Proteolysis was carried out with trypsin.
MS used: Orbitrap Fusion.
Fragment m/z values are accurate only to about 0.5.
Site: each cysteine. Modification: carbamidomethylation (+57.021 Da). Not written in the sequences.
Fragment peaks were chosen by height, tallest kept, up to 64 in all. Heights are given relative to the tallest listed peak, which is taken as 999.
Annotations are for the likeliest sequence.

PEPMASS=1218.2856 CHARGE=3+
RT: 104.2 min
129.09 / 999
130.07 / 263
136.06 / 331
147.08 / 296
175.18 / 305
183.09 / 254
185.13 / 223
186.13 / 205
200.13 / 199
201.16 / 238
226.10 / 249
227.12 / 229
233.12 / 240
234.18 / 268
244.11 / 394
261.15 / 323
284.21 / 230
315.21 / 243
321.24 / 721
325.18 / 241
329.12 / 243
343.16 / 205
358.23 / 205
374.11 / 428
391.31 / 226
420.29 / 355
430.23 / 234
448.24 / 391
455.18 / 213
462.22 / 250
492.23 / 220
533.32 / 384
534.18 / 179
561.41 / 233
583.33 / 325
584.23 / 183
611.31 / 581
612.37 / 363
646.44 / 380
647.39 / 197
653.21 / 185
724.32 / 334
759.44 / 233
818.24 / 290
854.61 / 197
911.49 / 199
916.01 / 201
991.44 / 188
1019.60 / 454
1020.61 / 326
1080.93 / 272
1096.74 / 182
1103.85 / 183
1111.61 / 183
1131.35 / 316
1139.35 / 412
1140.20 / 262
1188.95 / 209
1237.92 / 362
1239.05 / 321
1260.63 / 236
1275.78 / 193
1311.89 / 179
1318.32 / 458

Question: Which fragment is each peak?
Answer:
147.08: y1 +K
234.18: y2 +S
321.24: y3 +S
420.29: y4 +V
533.32: y5 +L
646.44: y6 +L
759.44: y7 +I
1019.60: y9 +PY
1188.95: y21++
1237.92: y22++ +V
1311.89: y23++ +F
391.31: b3 +FDK
448.24: b4 +G
611.31: b5 +Y
724.32: b6 +I
1139.35: b20++
1111.61: b29+++
129.09: y1-H2O
430.23: b4-H2O
583.33: a5
136.06: immonium Y
534.18: y5 isotope
647.39: y6 isotope
1020.61: y9 isotope

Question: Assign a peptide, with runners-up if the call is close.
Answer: FDKGYISGYFVTDAERQEAVLEDPYILLVSSK (prob. 99%)

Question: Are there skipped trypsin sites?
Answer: Yes: after K3 and R16 (2 in all).

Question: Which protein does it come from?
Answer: Chaperonin GroEL 2 (groEL2, A0QQU5), residues 193 to 224.

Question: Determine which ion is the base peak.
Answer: The peak at m/z 129.09 is assigned to y1-H2O, which represents the last residue (K), charge 1+ after loss of water.